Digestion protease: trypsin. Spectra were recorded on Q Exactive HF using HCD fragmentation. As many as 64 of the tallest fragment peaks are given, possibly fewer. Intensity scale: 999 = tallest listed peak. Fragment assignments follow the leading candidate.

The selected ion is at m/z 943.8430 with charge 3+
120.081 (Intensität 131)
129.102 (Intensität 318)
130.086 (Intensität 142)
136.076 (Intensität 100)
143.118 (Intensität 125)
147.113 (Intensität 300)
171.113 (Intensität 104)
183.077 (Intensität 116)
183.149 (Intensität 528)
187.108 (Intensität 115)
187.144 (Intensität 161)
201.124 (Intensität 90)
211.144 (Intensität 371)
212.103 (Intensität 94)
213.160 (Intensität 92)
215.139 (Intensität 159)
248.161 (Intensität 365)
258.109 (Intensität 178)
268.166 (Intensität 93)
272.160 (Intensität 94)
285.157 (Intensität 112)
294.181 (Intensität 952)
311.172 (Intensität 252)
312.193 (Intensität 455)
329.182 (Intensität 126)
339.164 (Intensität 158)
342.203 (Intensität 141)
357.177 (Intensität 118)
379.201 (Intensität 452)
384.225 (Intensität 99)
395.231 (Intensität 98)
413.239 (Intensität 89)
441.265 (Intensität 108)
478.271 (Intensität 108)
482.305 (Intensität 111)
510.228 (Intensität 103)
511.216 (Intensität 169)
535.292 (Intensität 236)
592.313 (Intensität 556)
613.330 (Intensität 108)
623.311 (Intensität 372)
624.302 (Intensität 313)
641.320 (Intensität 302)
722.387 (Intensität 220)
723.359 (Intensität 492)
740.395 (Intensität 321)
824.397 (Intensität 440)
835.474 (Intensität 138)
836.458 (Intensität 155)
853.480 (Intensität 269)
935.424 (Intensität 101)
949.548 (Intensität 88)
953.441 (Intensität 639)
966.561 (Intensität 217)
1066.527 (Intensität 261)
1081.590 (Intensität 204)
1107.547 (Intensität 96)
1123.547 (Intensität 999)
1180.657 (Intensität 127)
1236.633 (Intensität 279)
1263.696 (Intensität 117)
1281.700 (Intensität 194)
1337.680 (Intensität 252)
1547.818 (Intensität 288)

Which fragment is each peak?
147.113 y_1 +K | 248.161 y_2 +T | 379.201 y_3 +M | 478.271 y_4 +V | 535.292 y_5 +G | 592.313 y_6 +G | 723.359 y_7 +M | 824.397 y_8 +T | 953.441 y_9 +E | 1066.527 y_10 +I | 1123.547 y_11 +G | 1236.633 y_12 +L | 1337.680 y_13 +T | 1547.818 y_15 +PL | 258.109 b_3 +EAG | 357.177 b_4 +V | 129.102 y_1-H2O | 130.086 y_1-NH3 | 183.077 b_2-H2O | 339.164 b_4-H2O | 511.216 b_6-H2O | 624.302 b_7-H2O | 836.458 b_9-H2O | 329.182 a_4 | 143.118 int. LG-CO | 171.113 int. LG | 183.149 int. PL-CO | 187.144 int. LT-CO | 201.124 int. VT | 211.144 int. PL | 213.160 int. IV | 215.139 int. LT | 272.160 int. TLG | 285.157 int. AGVG | 294.181 int. TPL-H2O | 312.193 int. TPL | 342.203 int. LLD | 413.239 int. TPLT

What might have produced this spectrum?
1) EAGVGDIVLLDVTPLTLGIETMGGVMTK, 90%

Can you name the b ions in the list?
b3 and b4.

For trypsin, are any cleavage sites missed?
Zero missed sites.